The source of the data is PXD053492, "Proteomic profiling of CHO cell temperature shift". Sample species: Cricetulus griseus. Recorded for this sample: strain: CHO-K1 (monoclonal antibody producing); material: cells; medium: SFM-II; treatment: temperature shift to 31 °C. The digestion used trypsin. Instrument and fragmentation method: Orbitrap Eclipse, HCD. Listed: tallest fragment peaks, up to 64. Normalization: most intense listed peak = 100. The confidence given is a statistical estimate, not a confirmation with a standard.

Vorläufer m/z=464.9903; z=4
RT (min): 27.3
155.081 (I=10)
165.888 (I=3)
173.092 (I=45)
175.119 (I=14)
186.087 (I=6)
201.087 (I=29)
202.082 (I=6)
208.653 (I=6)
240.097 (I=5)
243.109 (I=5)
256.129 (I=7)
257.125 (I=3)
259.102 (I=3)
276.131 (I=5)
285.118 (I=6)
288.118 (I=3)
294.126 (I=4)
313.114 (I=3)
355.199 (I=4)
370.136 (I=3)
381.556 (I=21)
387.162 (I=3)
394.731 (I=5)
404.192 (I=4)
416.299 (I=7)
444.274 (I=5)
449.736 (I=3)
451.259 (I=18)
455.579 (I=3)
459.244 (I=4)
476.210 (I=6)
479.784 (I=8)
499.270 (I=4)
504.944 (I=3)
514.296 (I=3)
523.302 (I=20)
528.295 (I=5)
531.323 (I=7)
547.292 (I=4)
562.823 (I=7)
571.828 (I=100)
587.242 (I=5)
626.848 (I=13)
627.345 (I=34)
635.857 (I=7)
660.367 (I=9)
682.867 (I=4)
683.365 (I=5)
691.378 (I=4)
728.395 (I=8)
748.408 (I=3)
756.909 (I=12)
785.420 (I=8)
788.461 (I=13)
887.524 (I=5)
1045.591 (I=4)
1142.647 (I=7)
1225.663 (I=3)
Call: AESGGGQQPSAVKEDLKR - 99%
Modifications: none
Formula: C76H129N25O29
Theoretical neutral mass: 1855.9388 Da
Precursor mass error: -3.6 ppm
Intensity explained: 80%
Bond coverage: 14 of 17
Neutral mass: 1855.932 Da
Residues the ladder does not order: A1-E2, G6-Q7, L16-K17
Peaks accounted for:
175.119 → y_1+
416.299 → y_3+
208.653 → y_3++
531.323 → y_4+
660.367 → y_5+
788.461 → y_6+
394.731 → y_6++
887.524 → y_7+
444.274 → y_7++
479.784 → y_8++
1045.591 → y_9+
523.302 → y_9++
1142.647 → y_10+
571.828 → y_10++
381.556 → y_10+++
635.857 → y_11++
728.395 → y_13++
756.909 → y_14++
504.944 → y_14+++
785.420 → y_15++
201.087 → b_2+
288.118 → b_3+
587.242 → b_7+
514.296 → y_4-NH3+
562.823 → y_10-H2O++
626.848 → y_11-H2O++
627.345 → y_11-NH3++
691.378 → y_12-NH3++
173.092 → a_2+
186.087 → internal-GQ
202.082 → internal-SGG
243.109 → internal-GGQ
256.129 → internal-PSA
257.125 → internal-QQ
259.102 → internal-SGGG
355.199 → internal-PSAV